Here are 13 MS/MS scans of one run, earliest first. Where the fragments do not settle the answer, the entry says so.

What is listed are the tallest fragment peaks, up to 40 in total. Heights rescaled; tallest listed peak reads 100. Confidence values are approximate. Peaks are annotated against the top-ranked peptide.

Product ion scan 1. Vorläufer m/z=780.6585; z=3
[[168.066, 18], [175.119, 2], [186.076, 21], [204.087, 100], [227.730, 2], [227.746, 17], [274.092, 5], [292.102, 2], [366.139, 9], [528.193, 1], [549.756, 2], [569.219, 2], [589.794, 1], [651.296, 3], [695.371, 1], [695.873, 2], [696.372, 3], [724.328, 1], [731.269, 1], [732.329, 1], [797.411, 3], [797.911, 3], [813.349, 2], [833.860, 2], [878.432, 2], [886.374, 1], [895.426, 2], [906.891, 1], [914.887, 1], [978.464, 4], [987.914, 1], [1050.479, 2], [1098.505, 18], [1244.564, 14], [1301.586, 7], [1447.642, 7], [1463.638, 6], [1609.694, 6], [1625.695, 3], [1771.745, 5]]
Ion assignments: none
Candidate: unidentified

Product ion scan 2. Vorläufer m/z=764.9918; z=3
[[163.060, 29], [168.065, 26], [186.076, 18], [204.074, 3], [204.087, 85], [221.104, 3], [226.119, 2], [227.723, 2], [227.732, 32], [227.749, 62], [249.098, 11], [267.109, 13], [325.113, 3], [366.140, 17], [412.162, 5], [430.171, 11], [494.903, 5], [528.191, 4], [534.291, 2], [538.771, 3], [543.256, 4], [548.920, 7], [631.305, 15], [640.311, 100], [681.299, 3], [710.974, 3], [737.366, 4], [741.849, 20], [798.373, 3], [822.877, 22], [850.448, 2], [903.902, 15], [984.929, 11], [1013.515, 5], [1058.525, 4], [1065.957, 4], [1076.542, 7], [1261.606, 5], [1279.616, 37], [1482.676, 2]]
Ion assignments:
534.291  y5+
267.109  b2+
430.171  b3+
543.256  b4+
249.098  b2-H2O+
412.162  b3-H2O+
798.373  b7-H2O+
168.065  HexNAc-2H2O oxonium
186.076  HexNAc-H2O oxonium
204.087  HexNAc oxonium
366.140  HexHexNAc oxonium
494.903  Y2+++
528.191  Hex2HexNAc oxonium
538.771  Y0++
548.920  Y3+++
640.311  Y1++
741.849  Y2++
822.877  Y3++
903.902  Y4++
984.929  Y5++
1076.542  Y0+
1279.616  Y1+
1482.676  Y2+
Candidate: EHYLSSVN(+1216.42)K
Assignment confidence: fairly high

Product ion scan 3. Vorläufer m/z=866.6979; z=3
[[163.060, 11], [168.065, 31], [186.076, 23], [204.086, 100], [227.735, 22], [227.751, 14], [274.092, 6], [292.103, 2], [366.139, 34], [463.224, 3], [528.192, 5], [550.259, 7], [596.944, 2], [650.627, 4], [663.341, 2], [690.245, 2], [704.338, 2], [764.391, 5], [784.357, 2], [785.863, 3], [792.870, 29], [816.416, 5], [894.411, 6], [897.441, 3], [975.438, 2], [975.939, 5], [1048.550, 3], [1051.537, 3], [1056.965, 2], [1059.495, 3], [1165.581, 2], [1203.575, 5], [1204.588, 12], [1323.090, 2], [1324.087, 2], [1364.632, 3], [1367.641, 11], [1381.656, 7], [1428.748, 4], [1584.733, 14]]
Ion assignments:
463.224  y4+
550.259  y5+
663.341  y6+
764.391  y7+
1051.537  y10+
1165.581  y11+
168.065  HexNAc-2H2O oxonium
186.076  HexNAc-H2O oxonium
204.086  HexNAc oxonium
366.139  HexHexNAc oxonium
528.192  Hex2HexNAc oxonium
650.627  Y3+++
792.870  Y1++
894.411  Y2++
975.438  Y3++
1381.656  Y0+
1584.733  Y1+
975.939  Y3++ M+1
Candidate: SENSSLTLSSSNR carrying about 1216 Da of N-glycan of unsettled composition
Assignment confidence: fairly high

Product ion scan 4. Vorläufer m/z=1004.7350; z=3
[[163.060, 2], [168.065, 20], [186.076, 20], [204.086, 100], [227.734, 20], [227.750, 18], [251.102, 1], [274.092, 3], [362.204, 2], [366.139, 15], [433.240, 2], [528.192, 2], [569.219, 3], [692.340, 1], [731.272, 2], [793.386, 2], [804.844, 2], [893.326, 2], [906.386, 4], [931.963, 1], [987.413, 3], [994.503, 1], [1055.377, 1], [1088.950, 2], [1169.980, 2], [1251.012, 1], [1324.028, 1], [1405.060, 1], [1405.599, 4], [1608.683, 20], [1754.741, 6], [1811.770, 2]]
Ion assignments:
362.204  y3+
433.240  y4+
692.340  y6+
793.386  y7+
251.102  a2+
168.065  HexNAc-2H2O oxonium
186.076  HexNAc-H2O oxonium
204.086  HexNAc oxonium
366.139  HexHexNAc oxonium
528.192  Hex2HexNAc oxonium
804.844  Y1++
906.386  Y2++
987.413  Y3++
1405.599  Y0+
1608.683  Y1+
1754.741  Y1+Fuc+
1811.770  Y2+
Candidate: DYGN(+1606.59)YTC(+57.02)VATNK
Assignment confidence: fairly high

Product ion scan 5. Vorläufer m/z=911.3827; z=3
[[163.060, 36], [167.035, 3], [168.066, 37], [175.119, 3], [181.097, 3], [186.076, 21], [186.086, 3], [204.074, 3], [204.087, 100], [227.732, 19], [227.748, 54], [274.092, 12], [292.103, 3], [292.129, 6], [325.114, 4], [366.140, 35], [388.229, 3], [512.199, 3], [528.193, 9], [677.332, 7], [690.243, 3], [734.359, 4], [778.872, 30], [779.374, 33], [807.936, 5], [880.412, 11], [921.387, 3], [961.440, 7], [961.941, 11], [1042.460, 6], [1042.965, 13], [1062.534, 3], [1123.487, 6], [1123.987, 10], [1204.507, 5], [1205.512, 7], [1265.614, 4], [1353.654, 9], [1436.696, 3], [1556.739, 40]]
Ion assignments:
175.119  y1+
388.229  y3+
734.359  y6+
1062.534  y9+
292.129  b2+
168.066  HexNAc-2H2O oxonium
186.076  HexNAc-H2O oxonium
204.087  HexNAc oxonium
366.140  HexHexNAc oxonium
528.193  Hex2HexNAc oxonium
677.332  Y0++
778.872  Y1++
880.412  Y2++
961.440  Y3++
1042.460  Y4++
1123.487  Y5++
1353.654  Y0+
1556.739  Y1+
779.374  Y1++ M+1
961.941  Y3++ M+1
1042.965  Y4++ M+1
1123.987  Y5++ M+1
Candidate: YQTLNC(+57.02)SVNVR, glycosylated (about 1378 Da of glycan, composition uncertain)
Assignment confidence: fairly high

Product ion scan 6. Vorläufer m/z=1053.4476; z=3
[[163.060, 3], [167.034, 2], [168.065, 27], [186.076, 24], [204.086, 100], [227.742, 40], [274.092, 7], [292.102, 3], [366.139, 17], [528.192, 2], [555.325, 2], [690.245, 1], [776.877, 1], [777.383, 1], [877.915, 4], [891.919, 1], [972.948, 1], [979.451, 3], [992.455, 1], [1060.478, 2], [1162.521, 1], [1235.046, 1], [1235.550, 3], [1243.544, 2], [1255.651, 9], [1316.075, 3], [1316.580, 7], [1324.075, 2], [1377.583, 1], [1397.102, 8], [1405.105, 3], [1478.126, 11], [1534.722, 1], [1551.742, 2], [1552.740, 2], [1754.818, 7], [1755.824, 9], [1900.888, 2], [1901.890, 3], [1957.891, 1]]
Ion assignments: none
Candidate: no reliable match

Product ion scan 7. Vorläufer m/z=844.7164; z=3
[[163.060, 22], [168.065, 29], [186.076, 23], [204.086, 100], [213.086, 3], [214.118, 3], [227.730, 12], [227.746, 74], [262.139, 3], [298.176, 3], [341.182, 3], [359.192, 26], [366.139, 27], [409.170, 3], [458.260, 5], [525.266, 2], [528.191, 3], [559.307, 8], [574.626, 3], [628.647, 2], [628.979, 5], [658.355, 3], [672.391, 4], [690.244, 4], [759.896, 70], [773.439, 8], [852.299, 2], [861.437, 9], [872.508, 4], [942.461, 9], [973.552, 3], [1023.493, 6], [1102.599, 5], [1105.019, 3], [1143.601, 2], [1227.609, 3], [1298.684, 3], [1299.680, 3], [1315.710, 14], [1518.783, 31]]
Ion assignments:
262.139  y2+
359.192  y3+
458.260  y4+
559.307  y5+
672.391  y6+
773.439  y7+
872.508  y8+
973.552  y9+
1102.599  y10+
214.118  b2+
341.182  y3-H2O+
525.266  b5-H2O+
168.065  HexNAc-2H2O oxonium
186.076  HexNAc-H2O oxonium
204.086  HexNAc oxonium
366.139  HexHexNAc oxonium
528.191  Hex2HexNAc oxonium
574.626  Y2+++
628.647  Y3+++
658.355  Y0++
759.896  Y1++
861.437  Y2++
942.461  Y3++
1023.493  Y4++
1315.710  Y0+
1518.783  Y1+
213.086  int(PD)
298.176  int(TVP)
Candidate: VN(+1216.42)ETVTITVPDK
Assignment confidence: fairly high

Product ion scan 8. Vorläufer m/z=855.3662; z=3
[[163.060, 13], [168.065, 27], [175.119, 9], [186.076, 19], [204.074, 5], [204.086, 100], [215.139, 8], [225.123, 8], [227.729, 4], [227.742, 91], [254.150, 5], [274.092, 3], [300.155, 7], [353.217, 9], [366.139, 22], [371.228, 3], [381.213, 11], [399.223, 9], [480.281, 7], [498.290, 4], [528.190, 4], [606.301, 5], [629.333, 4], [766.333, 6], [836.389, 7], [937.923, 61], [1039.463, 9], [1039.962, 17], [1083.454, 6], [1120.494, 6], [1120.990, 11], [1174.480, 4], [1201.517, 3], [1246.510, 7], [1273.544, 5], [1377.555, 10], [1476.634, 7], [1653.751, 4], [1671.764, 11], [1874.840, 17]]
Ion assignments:
175.119  y1+
606.301  y5+
766.333  y6+
1174.480  y9+
1273.544  y10+
300.155  b3+
399.223  b4+
498.290  b5+
629.333  b6+
225.123  b2-H2O+
381.213  b4-H2O+
480.281  b5-H2O+
215.139  a2+
371.228  a4+
168.065  HexNAc-2H2O oxonium
186.076  HexNAc-H2O oxonium
204.086  HexNAc oxonium
366.139  HexHexNAc oxonium
528.190  Hex2HexNAc oxonium
836.389  Y0++
937.923  Y1++
1039.463  Y2++
1120.494  Y3++
1201.517  Y4++
1671.764  Y0+
1874.840  Y1+
1039.962  Y2++ M+1
1120.990  Y3++ M+1
Candidate: ELGVVMYN(+892.32)C(+57.02)SC(+57.02)LAR
Assignment confidence: fairly high

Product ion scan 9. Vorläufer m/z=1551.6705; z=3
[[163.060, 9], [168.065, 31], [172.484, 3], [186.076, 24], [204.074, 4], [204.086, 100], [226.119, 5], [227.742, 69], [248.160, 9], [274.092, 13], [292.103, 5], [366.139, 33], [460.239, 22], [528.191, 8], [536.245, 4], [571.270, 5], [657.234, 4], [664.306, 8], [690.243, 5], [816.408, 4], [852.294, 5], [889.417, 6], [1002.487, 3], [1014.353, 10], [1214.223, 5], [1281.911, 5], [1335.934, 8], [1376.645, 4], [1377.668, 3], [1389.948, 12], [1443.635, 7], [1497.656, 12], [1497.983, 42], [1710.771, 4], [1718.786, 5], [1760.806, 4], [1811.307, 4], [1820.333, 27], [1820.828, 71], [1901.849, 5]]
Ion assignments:
248.160  y2+
460.239  y4+
816.408  y7+
1002.487  y8+
536.245  b5+
664.306  b6+
889.417  b8+
1376.645  b12+
571.270  y5-NH3+
168.065  HexNAc-2H2O oxonium
186.076  HexNAc-H2O oxonium
204.086  HexNAc oxonium
366.139  HexHexNAc oxonium
528.191  Hex2HexNAc oxonium
1443.635  Y5+++
1718.786  Y0++
1820.333  Y1++
226.119  int(QP)
1820.828  Y1++ M+1
Candidate: VSPDHQPQPQYVSYNQSSYTQWDLQPDTK plus an N-glycan near 1216 Da; its composition is open
Assignment confidence: fairly high

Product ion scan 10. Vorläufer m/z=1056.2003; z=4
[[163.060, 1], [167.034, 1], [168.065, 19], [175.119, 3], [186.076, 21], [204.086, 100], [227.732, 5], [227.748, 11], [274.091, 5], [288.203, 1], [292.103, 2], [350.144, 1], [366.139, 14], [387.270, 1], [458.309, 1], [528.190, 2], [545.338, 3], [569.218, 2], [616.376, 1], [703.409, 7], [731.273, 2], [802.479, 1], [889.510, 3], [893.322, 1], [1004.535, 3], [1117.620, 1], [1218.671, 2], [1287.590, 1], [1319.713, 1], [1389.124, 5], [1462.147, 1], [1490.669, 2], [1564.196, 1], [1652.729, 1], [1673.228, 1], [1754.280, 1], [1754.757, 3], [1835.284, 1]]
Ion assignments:
175.119  y1+
288.203  y2+
387.270  y3+
458.309  y4+
545.338  y5+
616.376  y6+
703.409  y7+
802.479  y8+
889.510  y9+
1004.535  y10+
1117.620  y11+
1218.671  y12+
1319.713  y13+
168.065  HexNAc-2H2O oxonium
186.076  HexNAc-H2O oxonium
204.086  HexNAc oxonium
366.139  HexHexNAc oxonium
528.190  Hex2HexNAc oxonium
1287.590  Y0++
1389.124  Y1++
1462.147  Y1+Fuc++
1490.669  Y2++
1652.729  Y4++
Candidate: DEDGGTYTC(+57.02)AANTTLDSVSASAVLR, glycosylated (about 1648 Da of glycan, composition uncertain)
Assignment confidence: fairly high

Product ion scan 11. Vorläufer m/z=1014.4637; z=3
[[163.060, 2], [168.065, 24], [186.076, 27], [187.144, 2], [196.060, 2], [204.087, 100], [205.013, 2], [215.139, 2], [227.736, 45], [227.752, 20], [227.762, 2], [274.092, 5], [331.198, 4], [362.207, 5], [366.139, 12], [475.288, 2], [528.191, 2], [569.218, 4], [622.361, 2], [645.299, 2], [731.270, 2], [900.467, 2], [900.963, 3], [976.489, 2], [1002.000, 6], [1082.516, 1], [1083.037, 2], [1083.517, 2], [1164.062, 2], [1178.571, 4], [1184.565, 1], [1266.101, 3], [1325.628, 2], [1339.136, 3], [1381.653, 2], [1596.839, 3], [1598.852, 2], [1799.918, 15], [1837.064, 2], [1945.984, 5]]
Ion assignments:
331.198  y3+
215.139  b2+
362.207  b3+
475.288  b4+
622.361  b5+
187.144  a2+
168.065  HexNAc-2H2O oxonium
186.076  HexNAc-H2O oxonium
204.087  HexNAc oxonium
366.139  HexHexNAc oxonium
528.191  Hex2HexNAc oxonium
900.467  Y1++
1002.000  Y2++
1083.037  Y3++
1164.062  Y4++
1596.839  Y0+
1799.918  Y1+
1945.984  Y1+Fuc+
645.299  int(PNQTGF)
900.963  Y1++ M+1
Candidate: TLFLFPNQTGFPSK with an N-glycan of about 1445 Da, composition not settled
Assignment confidence: fairly high

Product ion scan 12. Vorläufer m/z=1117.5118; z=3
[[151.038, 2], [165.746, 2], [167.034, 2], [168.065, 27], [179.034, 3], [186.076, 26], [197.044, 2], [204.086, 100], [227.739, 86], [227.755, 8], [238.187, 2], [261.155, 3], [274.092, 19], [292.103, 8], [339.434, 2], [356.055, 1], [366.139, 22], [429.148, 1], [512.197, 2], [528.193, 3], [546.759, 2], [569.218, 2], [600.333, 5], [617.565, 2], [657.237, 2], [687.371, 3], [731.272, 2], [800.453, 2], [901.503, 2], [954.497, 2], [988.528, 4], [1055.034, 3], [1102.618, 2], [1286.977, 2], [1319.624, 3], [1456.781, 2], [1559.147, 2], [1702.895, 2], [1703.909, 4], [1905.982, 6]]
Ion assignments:
261.155  y3+
600.333  y6+
687.371  y7+
800.453  y8+
901.503  y9+
988.528  y10+
168.065  HexNAc-2H2O oxonium
186.076  HexNAc-H2O oxonium
204.086  HexNAc oxonium
366.139  HexHexNAc oxonium
512.197  HexHexNAcFuc oxonium
528.193  Hex2HexNAc oxonium
1055.034  Y2++
1702.895  Y0+
1905.982  Y1+
1703.909  Y0+ M+1
Candidate: NC(+57.02)TLLLSTLSPELGGK plus an N-glycan near 1648 Da; its composition is open
Assignment confidence: fairly high

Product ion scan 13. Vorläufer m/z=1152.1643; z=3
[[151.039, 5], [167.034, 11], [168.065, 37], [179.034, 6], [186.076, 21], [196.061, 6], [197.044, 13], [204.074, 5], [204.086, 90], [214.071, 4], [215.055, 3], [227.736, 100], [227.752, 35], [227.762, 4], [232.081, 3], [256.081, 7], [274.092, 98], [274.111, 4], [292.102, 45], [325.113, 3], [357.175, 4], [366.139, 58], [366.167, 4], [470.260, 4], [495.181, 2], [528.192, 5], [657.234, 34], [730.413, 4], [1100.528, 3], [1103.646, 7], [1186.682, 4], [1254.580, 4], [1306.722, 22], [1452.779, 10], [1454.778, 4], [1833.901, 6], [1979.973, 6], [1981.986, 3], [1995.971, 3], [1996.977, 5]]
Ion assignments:
357.175  b3+
470.260  b4+
730.413  b6+
168.065  HexNAc-2H2O oxonium
186.076  HexNAc-H2O oxonium
204.086  HexNAc oxonium
274.092  NeuAc-H2O oxonium
292.102  NeuAc oxonium
366.139  HexHexNAc oxonium
528.192  Hex2HexNAc oxonium
657.234  HexHexNAcNeuAc oxonium
1103.646  Y0+
1306.722  Y1+
1452.779  Y1+Fuc+
1833.901  Y4+
1995.971  Y5+
1996.977  Y5+ M+1
Candidate: ELNILFLN(+2350.83)K
Assignment confidence: fairly high

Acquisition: Proteins were subjected to digestion with trypsin. Peptide fragmentation: HCD.